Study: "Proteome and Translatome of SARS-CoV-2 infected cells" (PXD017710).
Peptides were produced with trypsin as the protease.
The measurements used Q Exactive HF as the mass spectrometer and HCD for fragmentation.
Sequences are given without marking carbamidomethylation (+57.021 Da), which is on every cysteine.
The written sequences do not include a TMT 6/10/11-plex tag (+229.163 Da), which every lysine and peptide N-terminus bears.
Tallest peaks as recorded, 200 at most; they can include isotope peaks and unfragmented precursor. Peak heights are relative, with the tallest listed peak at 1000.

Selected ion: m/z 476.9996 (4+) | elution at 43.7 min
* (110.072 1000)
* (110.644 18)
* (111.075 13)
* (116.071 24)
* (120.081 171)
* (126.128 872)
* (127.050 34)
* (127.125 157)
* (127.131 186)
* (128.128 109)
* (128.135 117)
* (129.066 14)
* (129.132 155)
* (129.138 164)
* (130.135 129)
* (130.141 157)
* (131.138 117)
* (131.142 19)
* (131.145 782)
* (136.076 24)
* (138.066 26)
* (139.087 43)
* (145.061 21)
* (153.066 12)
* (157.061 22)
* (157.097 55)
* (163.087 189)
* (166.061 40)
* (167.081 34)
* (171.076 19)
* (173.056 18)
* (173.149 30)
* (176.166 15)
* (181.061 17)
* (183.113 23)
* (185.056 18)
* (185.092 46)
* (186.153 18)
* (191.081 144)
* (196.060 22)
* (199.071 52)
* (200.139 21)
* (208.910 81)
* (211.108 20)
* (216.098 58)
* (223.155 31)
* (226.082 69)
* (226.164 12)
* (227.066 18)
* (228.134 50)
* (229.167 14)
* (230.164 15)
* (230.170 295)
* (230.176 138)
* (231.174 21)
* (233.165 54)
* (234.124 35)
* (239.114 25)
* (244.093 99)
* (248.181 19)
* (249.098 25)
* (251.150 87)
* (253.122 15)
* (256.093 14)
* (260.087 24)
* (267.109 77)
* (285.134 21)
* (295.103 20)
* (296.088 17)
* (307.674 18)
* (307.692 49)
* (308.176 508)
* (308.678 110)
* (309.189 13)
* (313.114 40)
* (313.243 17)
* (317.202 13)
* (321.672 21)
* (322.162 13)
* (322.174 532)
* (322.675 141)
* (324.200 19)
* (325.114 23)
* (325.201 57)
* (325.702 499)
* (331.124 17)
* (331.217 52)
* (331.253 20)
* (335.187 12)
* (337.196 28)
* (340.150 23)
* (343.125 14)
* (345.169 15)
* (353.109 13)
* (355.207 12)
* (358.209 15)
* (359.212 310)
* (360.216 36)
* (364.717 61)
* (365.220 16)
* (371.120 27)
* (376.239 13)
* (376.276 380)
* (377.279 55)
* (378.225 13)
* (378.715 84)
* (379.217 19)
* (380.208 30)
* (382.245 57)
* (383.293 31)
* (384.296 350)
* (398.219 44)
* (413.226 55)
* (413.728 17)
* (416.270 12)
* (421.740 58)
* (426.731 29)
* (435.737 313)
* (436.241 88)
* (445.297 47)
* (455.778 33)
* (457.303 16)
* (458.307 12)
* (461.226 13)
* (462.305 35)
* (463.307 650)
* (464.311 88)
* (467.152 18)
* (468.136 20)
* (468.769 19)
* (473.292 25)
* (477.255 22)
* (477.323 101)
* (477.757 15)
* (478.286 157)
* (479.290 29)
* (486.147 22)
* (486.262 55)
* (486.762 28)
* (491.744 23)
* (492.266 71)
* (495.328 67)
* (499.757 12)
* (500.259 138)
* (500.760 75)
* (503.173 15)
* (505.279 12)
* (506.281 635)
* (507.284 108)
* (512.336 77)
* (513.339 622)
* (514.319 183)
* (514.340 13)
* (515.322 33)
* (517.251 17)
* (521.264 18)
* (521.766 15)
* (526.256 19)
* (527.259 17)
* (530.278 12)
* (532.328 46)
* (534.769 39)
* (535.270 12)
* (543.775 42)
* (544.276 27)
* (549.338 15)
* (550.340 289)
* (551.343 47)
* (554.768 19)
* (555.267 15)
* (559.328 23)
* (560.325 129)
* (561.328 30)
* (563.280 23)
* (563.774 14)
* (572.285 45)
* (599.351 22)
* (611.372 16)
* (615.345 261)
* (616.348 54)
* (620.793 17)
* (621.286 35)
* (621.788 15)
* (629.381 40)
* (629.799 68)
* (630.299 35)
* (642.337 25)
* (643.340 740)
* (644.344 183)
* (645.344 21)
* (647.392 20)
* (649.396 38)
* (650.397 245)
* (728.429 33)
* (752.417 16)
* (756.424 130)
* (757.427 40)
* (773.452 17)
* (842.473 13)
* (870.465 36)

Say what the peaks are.
376.276: y1 +K | 463.307: y2 +S | 550.340: y3 +S | 647.392: y4 +P | 324.200: y4 2+ | 359.212: b1 +E | 506.281: b2 +F | 643.340: b3 +H | 322.174: b3 2+ | 756.424: b4 +L | 378.715: b4 2+ | 870.465: b5 +N | 435.737: b5 2+ | 500.259: b6 2+ +E | 543.775: b7 2+ +S | 572.285: b8 2+ +G | 629.799: b9 2+ +D | 445.297: y2-H2O | 223.155: y2-H2O 2+ | 532.328: y3-H2O | 629.381: y4-H2O | 426.731: b5-H2O 2+ | 491.744: b6-NH3 2+ | 534.769: b7-H2O 2+ | 563.280: b8-H2O 2+ | 563.774: b8-NH3 2+ | 620.793: b9-H2O 2+ | 621.286: b9-NH3 2+ | 331.217: a1 | 615.345: a3 | 728.429: a4 | 842.473: a5 | 127.050: int(SG-H2O) | 145.061: int(SG) | 157.097: int(PS-CO) | 167.081: int(PS-H2O) | 173.056: int(GD) | 185.092: int(PS) | 200.139: int(LN-CO) | 216.098: int(NE-CO) | 226.082: int(NE-H2O) | 228.134: int(LN) | 244.093: int(NE) | 251.150: int(HL) | 260.087: int(SGD) | 285.134: int(FH) | 313.114: int(NES-H2O) | 331.124: int(NES) | 398.219: int(FHL) | 110.072: imm. H | 120.081: imm. F | 230.170: tag ion | 126.128: tag reporter | 127.125: tag reporter | 127.131: tag reporter | 128.128: tag reporter | 128.135: tag reporter | 129.132: tag reporter | 129.138: tag reporter | 130.135: tag reporter | 130.141: tag reporter | 131.138: tag reporter | 131.142: tag reporter | 131.145: tag reporter | 111.075: imm. H M+1 | 231.174: tag ion M+1 | 322.675: b3 2+ M+1 | 360.216: b1 M+1 | 377.279: y1 M+1 | 379.217: b4 2+ M+1 | 436.241: b5 2+ M+1 | 464.311: y2 M+1 | 500.760: b6 2+ M+1 | 507.284: b2 M+1 | 535.270: b7-H2O 2+ M+1 | 544.276: b7 2+ M+1 | 551.343: y3 M+1 | 616.348: a3 M+1 | 621.788: b9-NH3 2+ M+1 | 630.299: b9 2+ M+1 | 644.344: b3 M+1 | 645.344: b3 M+2 | 757.427: b4 M+1

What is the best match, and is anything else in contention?
EFHLNESGDPSSK
Certainty: 99%

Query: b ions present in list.
b1, b2, b3, b4, b5, b6, b7, b8 and b9.